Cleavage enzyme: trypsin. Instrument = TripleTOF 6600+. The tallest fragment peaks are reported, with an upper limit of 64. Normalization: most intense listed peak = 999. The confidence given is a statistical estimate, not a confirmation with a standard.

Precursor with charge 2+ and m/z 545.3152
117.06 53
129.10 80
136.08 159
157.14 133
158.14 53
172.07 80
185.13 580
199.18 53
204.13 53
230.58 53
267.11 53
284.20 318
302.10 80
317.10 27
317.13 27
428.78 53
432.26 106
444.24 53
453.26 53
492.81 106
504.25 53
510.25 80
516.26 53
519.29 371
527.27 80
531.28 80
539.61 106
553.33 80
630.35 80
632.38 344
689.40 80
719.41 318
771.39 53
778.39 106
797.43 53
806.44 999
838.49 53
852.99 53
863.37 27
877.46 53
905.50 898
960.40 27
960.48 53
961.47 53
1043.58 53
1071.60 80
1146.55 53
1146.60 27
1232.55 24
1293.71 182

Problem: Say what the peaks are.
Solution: {"y4": 432.26, "y5": 519.29, "y6": 632.38, "y7": 719.41, "y8": 806.44, "y9": 905.50, "y9^2": 453.26, "b2": 185.13, "b3": 284.20, "b6-H2O": 553.33, "a2": 157.14}

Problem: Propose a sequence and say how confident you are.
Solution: AIVSSLSGVTR
Posterior probability: 99%

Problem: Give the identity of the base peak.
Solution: At m/z 806.44: y8, corresponding to the last 8 residues (SSLSGVTR), charge 1+.